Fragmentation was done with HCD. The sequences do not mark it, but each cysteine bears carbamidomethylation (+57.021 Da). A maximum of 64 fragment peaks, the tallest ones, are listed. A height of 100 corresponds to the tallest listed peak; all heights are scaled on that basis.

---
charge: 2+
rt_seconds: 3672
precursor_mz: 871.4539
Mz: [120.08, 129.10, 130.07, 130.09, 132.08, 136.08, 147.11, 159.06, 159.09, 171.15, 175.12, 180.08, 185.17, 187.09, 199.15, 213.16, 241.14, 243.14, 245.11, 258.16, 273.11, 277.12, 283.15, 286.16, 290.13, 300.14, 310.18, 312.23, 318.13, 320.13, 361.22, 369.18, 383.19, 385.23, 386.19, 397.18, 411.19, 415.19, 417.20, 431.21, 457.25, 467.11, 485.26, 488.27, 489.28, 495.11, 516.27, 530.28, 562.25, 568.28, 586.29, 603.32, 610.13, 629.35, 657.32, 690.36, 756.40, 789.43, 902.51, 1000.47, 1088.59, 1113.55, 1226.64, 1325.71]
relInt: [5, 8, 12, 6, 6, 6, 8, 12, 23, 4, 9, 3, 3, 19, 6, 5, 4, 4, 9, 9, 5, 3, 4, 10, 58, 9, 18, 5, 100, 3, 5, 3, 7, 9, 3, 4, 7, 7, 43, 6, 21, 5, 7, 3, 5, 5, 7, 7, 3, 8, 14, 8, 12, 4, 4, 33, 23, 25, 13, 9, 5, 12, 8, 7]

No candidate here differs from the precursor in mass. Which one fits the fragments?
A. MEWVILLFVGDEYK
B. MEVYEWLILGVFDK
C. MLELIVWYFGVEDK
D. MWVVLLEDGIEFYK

Answer: D
Ion types: b and y; matched: 2 for A, 1 for B, 1 for C and 13 for D.

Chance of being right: 99%
Assignments: 120.08 F immonium, 129.10 y(1)-H2O, 130.09 y(1)-NH3, 136.08 Y immonium, 147.11 y(1), 159.09 W immonium, 171.15 int. VV-CO, 185.17 int. VL-CO, 199.15 int. VV, 213.16 int. VL, 243.14 int. LE, 258.16 int. WV-CO, 277.12 int. EF, 286.16 int. WV, 290.13 a(2), 310.18 y(2), 312.23 int. VVL, 318.13 b(2), 385.23 int. WVV, 415.19 int. LEDG, 417.20 b(3), 457.25 y(3), 488.27 a(4), 516.27 b(4), 568.28 y(4)-H2O, 586.29 y(4), 629.35 b(5), 756.40 y(6), 1000.47 y(8), 1113.55 y(9), 1226.64 y(10), 1325.71 y(11)